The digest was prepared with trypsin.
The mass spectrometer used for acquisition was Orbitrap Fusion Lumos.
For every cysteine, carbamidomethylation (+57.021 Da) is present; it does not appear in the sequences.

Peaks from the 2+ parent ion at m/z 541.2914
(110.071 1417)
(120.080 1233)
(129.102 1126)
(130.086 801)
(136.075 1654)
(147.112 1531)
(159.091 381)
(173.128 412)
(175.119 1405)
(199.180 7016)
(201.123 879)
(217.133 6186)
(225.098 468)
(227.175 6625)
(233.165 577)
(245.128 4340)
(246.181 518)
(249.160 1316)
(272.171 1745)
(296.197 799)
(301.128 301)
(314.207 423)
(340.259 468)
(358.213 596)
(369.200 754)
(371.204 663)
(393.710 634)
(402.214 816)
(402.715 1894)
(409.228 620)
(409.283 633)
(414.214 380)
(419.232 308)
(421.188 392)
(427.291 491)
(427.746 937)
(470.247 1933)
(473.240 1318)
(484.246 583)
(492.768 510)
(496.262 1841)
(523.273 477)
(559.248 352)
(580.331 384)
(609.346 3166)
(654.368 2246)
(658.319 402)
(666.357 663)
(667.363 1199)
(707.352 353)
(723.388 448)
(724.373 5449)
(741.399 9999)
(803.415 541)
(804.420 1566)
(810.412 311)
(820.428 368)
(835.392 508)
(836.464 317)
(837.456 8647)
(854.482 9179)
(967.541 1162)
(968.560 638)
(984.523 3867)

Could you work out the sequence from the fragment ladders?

The precursor is at m/z 541.2914, its charge is 2+, and its neutral mass is 1080.568 Da.

The y series goes from the C-terminus, and its starting value is water plus a proton (19.018):
y1 175.119: +156.101 = R
y2 272.171: +97.052 = P
y3 409.228: +137.057 = H
y4 496.262: +87.034 = S
y5 609.346: +113.084 = L/I
y6 724.373: +115.027 = D
y7 837.456: +113.083 = L/I
y8 984.523: +147.067 = F
End of the y ladder to MH+: 97.05 = P

With a proton (1.007) as the starting point, the b ladder from the N-terminus reads:
b2 245.128: +244.121 = possibly F + P, or L/I + M (order not shown)
b3 358.213: +113.085 = L/I
b4 473.240: +115.027 = D
b? 810.412: +337.172 = a gap (residues unknown)
From the last b ion up to MH+ less water: 253.15 = possibly P + R (order not shown)

Record: peptide PFLDLSHPR, matched; mass 1080.572 Da, calculated. Caveat: nothing in these steps tells L from I.

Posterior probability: 0.99
Ions assigned:
* 110.071 = H immonium
* 120.080 = F immonium
* 173.128 = internal LS-CO
* 175.119 = y1
* 201.123 = internal LS
* 217.133 = a2
* 225.098 = internal SH
* 245.128 = b2
* 272.171 = y2
* 358.213 = b3
* 409.228 = y3
* 419.232 = y7²⁺
* 473.240 = b4
* 492.768 = y8²⁺
* 496.262 = y4
* 609.346 = y5
* 707.352 = y6-NH3
* 724.373 = y6
* 810.412 = b7
* 820.428 = y7-NH3
* 837.456 = y7
* 984.523 = y8